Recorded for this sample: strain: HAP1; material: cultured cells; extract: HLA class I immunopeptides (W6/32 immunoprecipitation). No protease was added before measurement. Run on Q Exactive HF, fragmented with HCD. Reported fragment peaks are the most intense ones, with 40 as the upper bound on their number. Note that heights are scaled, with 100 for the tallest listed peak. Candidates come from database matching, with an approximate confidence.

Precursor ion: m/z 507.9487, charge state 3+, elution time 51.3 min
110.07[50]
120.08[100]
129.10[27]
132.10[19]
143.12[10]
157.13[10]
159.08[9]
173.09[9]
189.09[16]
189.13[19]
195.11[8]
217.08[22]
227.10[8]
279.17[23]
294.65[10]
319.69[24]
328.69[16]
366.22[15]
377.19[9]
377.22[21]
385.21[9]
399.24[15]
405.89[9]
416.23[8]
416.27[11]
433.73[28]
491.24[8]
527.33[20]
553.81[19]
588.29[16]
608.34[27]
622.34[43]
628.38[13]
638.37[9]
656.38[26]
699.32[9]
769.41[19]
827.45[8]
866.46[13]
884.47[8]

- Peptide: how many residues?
  Residues: 13.

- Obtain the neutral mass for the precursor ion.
  By the relation M = (m/z − 1.00728) × 3, M is 1520.824 Da.

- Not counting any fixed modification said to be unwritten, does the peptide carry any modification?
  No reportable modification.

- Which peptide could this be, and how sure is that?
  RELKEPPQGAHFL
Match confidence: confident

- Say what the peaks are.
  120.08 F immonium | 110.07 H immonium | 622.34 b11²⁺ | 433.73 y8²⁺ | 656.38 b5 | 319.69 b5-H2O²⁺ | 279.17 y2 | 377.22 b6²⁺ | 527.33 b4 | 769.41 y7 | 553.81 b10²⁺ | 132.10 y1 | 588.29 PPQGAH internal | 328.69 b5²⁺ | 399.24 b3 | 866.46 y8 | 628.38 a5 | 385.21 y7²⁺ | 638.37 b5-H2O | 416.23 y3 | 195.11 PP internal | 491.24 PQGAH internal | 227.10 EP internal